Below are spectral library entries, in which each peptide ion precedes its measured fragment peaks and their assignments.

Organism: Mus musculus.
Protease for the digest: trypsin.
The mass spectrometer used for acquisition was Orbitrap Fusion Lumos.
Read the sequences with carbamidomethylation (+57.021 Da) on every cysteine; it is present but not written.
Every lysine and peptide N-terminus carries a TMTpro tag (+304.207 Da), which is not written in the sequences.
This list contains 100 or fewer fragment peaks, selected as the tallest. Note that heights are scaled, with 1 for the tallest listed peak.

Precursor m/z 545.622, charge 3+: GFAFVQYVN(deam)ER
(110.071 0.04)
(115.086 0.02)
(116.070 0.02)
(117.102 0.01)
(120.081 0.45) = Imm-F
(136.075 0.15) = Imm-Y
(158.092 0.03) = y1-NH3
(159.091 0.01)
(172.071 0.01)
(173.128 0.01)
(175.119 0.24) = y1
(183.112 0.01)
(199.071 0.01)
(199.107 0.01)
(201.123 0.01)
(211.107 0.01)
(217.082 0.02) = internal N(deam)E-CO
(217.118 0.20)
(219.149 0.03)
(226.118 0.02)
(228.134 0.04) = internal VQ
(230.170 0.06)
(232.176 0.01)
(235.144 0.02)
(244.129 0.01)
(245.076 0.02) = internal N(deam)E
(246.123 0.02)
(247.107 0.03)
(264.134 0.02)
(269.124 0.04)
(274.118 0.03)
(285.155 0.02)
(286.150 0.05) = y2-H2O
(287.135 0.05) = y2-NH3
(301.114 0.01)
(304.161 1.00) = y2
(305.214 0.07) = intact tag
(321.209 0.01)
(323.224 0.03)
(362.235 0.11) = b1
(373.184 0.03)
(376.251 0.03)
(376.287 0.02)
(388.287 0.02)
(390.303 0.02)
(401.178 0.02) = y3-H2O
(402.161 0.06) = y3-NH3
(404.282 0.07)
(418.298 0.07)
(419.188 0.25) = y3
(433.273 0.04)
(451.319 0.11)
(475.319 0.06)
(481.309 0.08) = a2
(488.213 0.02)
(501.230 0.01) = y4-NH3
(507.295 0.02)
(509.304 0.38) = b2
(518.256 0.16) = y4
(518.362 0.03)
(522.357 0.02)
(552.346 0.14) = a3
(562.351 0.08)
(564.403 0.03)
(578.331 0.03)
(580.341 0.96) = b3
(633.388 0.05)
(647.440 0.01)
(657.425 0.01)
(664.294 0.01) = y5-NH3
(675.435 0.04)
(681.319 0.20) = y5
(691.413 0.03)
(699.414 0.25) = a4
(727.409 0.74) = b4
(735.383 0.01)
(736.386 0.02)
(743.457 0.02)
(744.456 0.10)
(749.398 0.01)
(761.464 0.01)
(762.467 0.12)
(791.367 0.07) = y6-H2O
(792.352 0.10) = y6-NH3
(798.482 0.03) = a5
(804.496 0.02)
(809.377 0.17) = y6
(826.477 0.11) = b5
(857.539 0.03)
(873.406 0.01)
(908.445 0.05) = y7
(931.558 0.02)
(932.558 0.06)
(934.566 0.09)
(936.571 0.12)
(954.535 0.04) = b6
(961.557 0.02)
(1090.565 0.03)
(1091.697 0.20)
(1366.753 0.02)
Confidence: very high, 99%